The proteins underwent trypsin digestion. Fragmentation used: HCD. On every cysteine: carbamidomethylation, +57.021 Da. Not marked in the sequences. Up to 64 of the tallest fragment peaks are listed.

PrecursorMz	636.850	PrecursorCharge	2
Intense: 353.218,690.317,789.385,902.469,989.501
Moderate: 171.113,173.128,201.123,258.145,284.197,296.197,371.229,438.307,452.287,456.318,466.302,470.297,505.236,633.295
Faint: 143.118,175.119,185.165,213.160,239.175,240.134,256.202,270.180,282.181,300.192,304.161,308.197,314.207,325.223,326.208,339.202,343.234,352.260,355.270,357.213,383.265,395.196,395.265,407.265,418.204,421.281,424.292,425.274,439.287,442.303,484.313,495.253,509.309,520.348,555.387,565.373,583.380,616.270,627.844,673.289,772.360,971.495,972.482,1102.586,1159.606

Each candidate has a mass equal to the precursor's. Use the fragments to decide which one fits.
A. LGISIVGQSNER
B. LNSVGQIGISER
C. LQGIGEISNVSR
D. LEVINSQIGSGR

A, namely LGISIVGQSNER. Totals of matched b and y ions: 18 for A, 3 for B, 2 for C and 2 for D.

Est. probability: 0.99
Assigned peaks: 143.118 a(2); 171.113 b(2); 173.128 int(IS-CO); 175.119 y(1); 185.165 int(IV-CO); 201.123 int(IS); 213.160 int(IV); 240.134 int(GIS-H2O); 256.202 a(3); 258.145 int(GIS); 270.180 int(IVG); 282.181 int(SIV-H2O); 284.197 b(3); 296.197 int(ISI-H2O); 300.192 int(SIV); 304.161 y(2); 314.207 int(ISI); 343.234 a(4); 353.218 b(4)-H2O; 357.213 int(SIVG); 371.229 b(4); 395.196 y(7)++; 418.204 y(3); 456.318 a(5); 466.302 b(5)-H2O; 484.313 b(5); 495.253 y(9)++; 505.236 y(4); 555.387 a(6); 565.373 b(6)-H2O; 583.380 b(6); 616.270 y(5)-NH3; 627.844 prec-H2O++; 633.295 y(5); 673.289 y(6)-NH3; 690.317 y(6); 772.360 y(7)-NH3; 789.385 y(7); 902.469 y(8); 971.495 y(9)-H2O; 972.482 y(9)-NH3; 989.501 y(9); 1102.586 y(10); 1159.606 y(11)